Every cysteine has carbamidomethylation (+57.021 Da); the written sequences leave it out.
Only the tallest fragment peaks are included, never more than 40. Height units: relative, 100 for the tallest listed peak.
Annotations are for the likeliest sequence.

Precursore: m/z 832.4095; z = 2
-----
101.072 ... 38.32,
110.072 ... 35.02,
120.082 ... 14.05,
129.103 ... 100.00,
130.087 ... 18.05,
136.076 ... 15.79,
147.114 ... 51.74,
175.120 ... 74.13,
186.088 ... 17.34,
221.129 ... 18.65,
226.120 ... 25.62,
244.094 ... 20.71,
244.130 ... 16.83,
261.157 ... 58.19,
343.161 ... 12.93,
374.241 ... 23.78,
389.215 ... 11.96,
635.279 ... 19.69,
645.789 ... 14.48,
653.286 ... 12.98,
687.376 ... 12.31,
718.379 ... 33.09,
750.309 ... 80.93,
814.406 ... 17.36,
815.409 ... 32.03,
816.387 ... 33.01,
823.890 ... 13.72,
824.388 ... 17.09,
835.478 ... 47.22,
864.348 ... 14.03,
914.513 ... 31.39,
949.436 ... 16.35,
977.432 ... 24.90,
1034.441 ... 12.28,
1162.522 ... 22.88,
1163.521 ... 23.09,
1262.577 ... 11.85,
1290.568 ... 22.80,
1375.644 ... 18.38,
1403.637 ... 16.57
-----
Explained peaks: 147.114 -> y1, 261.157 -> y2, 374.241 -> y3, 687.376 -> y6, 914.513 -> y9, 635.279 -> b5, 750.309 -> b6, 864.348 -> b8, 977.432 -> b9, 1034.441 -> b10, 1162.522 -> b11, 1290.568 -> b12, 645.789 -> b12^2+, 1403.637 -> b13, 129.103 -> y1-18, 130.087 -> y1-17, 244.130 -> y2-17, 221.129 -> a2, 949.436 -> a9, 1262.577 -> a12, 823.890 -> precursor-17^2+, 186.088 -> int(GQ), 343.161 -> int(N[Deamidated]GGI), 101.072 -> imm Q, 120.082 -> imm F, 824.388 -> precursor-17^2+ isotope, 1163.521 -> b11 isotope
Putative peptide: TFDRDN[Deamidated]GGIGQQLNK (confidence 99%)
Intensity explained: 66%; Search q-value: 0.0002; Source protein: Uncharacterized protein (NUO4, Q5A785); Organism: Candida albicans; Measured neutral mass: 1662.804 Da; Residues whose order the peaks leave open: T1-D5

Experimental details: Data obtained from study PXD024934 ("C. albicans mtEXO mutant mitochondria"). The sample material stems from Candida albicans. The sample: material: isolated mitochondria; extract: FASP trypsin digest. The enzyme used for digestion was trypsin. Note that the data were acquired on LTQ Orbitrap Elite with HCD fragmentation.